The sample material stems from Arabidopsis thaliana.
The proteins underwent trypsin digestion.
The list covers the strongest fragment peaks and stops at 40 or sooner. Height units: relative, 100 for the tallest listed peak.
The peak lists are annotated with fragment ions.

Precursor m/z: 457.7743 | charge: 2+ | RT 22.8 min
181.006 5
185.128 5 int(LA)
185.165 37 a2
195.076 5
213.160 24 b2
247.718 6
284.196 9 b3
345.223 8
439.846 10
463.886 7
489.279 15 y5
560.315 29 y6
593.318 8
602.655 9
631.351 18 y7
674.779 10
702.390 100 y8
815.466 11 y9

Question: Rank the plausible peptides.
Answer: VLAAAGVASR
Match probability: 0.99

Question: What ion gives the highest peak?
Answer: Identity of m/z 702.390: y8 - the last 8 residues (AAAGVASR), charge 1+.

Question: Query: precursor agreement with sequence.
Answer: That is an error of -0.5 ppm, since the calculated m/z is 457.7745.